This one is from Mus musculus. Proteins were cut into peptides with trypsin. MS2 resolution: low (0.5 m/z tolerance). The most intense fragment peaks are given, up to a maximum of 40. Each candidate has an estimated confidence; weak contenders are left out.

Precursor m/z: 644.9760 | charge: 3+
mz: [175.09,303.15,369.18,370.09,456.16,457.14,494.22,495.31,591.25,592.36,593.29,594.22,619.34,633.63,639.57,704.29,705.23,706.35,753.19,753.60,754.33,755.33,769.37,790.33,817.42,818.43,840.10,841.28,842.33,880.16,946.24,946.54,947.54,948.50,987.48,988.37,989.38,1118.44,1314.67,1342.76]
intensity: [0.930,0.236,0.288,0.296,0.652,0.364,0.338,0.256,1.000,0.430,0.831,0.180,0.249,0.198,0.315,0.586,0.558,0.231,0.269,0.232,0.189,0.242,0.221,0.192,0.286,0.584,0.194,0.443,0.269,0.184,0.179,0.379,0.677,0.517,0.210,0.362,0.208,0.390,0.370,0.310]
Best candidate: YRVGDLLEFSC[+57.0215]HSGHR (prob. 99%)
PTMs: carbamidomethylation on C11 | Formula: C83H125N27O25S | Calculated mass: 1931.9061 Da | Precursor error: +0.1 ppm | Matched intensity: 48% | Backbone bonds with an ion: 9 of 15 | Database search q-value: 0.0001 | Taxon: Mus musculus | Neutral mass: 1931.906 Da | Stretches of unproven order: Y1-D5, F9-S10, G14-H15
Assignments:
y1 175.09
b2-NH3 303.15
y3 369.18
y4 456.16
y8^2 494.22
b5 591.25
b5 13C 592.36
y5 593.29
y5 13C 594.22
b6 704.29
y6 753.19
b7 817.42
b15^2 880.16
b8 946.54
y8 987.48
y11 1342.76